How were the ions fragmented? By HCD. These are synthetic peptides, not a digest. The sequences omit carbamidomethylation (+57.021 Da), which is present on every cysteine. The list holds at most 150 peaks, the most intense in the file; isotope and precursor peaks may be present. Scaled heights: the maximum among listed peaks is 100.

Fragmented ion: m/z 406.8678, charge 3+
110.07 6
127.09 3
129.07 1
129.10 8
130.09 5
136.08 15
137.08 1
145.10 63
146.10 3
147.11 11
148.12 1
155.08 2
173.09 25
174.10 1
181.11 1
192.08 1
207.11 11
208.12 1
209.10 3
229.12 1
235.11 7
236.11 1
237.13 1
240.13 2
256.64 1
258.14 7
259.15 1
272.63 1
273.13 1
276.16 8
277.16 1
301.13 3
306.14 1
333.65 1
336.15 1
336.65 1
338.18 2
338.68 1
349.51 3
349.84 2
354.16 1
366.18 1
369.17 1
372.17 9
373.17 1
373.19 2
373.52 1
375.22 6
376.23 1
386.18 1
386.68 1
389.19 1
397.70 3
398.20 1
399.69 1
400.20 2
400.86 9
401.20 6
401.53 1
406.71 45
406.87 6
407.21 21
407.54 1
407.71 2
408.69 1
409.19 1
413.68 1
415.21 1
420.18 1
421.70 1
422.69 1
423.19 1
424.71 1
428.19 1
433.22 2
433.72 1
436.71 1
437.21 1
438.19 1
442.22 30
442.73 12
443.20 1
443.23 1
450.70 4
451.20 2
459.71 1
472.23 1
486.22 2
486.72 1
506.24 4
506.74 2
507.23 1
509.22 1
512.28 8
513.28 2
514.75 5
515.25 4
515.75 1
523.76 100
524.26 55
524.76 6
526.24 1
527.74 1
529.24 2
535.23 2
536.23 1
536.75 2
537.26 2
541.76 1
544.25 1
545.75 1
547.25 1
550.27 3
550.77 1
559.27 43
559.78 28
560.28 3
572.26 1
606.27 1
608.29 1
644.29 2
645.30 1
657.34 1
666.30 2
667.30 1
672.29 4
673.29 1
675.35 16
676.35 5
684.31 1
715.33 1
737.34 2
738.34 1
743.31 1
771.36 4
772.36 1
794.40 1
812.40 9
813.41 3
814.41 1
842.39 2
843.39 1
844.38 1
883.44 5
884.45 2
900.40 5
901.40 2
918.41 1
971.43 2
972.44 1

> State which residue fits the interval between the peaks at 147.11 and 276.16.
The match is glutamate (E): gap 129.05, residue mass 129.04.

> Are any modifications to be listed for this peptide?
Modifications to report: none.

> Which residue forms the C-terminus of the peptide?
K = lysine.

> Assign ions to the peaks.
147.11	y1 +K
276.16	y2 +E
375.22	y3 +V
512.28	y4 +H
256.64	y4^2
675.35	y5 +Y
338.18	y5^2
812.40	y6 +H
883.44	y7 +A
442.22	y7^2
523.76	y8^2 +Y
349.51	y8^3
559.27	y9^2 +A
373.19	y9^3
173.09	b2 +TA
336.15	b3 +Y
544.25	b5 +AH
272.63	b5^2
844.38	b7 +YH
422.69	b7^2
472.23	b8^2 +V
536.75	b9^2 +E
129.10	y1-H2O
130.09	y1-NH3
258.14	y2-H2O
657.34	y5-H2O
794.40	y6-H2O
397.70	y6-H2O^2
433.22	y7-H2O^2
514.75	y8-H2O^2
550.27	y9-H2O^2
155.08	b2-H2O
526.24	b5-H2O
413.68	b7-H2O^2
527.74	b9-H2O^2
145.10	a2
400.86	precursor-H2O^3
406.87	precursor^3
181.11	internal AH-CO
207.11	internal AY-CO
209.10	internal AH
229.12	internal VE
235.11	internal AY
237.13	internal HV
273.13	internal HY-CO
301.13	internal HY
306.14	internal AYA
366.18	internal HVE
372.17	internal YAH
400.20	internal YHV
438.19	internal HYH
443.20	internal AYAH
509.22	internal AHYH
529.24	internal YHVE
535.23	internal YAHY
537.26	internal HYHV
110.07	immonium H
136.08	immonium Y
137.08	immonium Y M+1
146.10	a2 M+1
148.12	y1 M+1
174.10	b2 M+1
208.12	internal AY-CO M+1
236.11	internal AY M+1
259.15	y2-H2O M+1
277.16	y2 M+1
338.68	y5^2 M+1
349.84	y8^3 M+1
373.17	internal YAH M+1
373.52	y9^3 M+1
376.23	y3 M+1
398.20	y6-H2O^2 M+1
401.20	precursor-H2O^3 M+1
401.53	precursor-H2O^3 M+2
423.19	b7^2 M+1
433.72	y7-H2O^2 M+1
442.73	y7^2 M+1
513.28	y4 M+1
515.25	y8-H2O^2 M+1
524.26	y8^2 M+1
524.76	y8^2 M+2
536.23	internal YAHY M+1
550.77	y9-H2O^2 M+1
559.78	y9^2 M+1
560.28	y9^2 M+2
676.35	y5 M+1
813.41	y6 M+1
814.41	y6 M+2
884.45	y7 M+1

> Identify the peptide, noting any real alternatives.
TAYAHYHVEK (confident, 99%)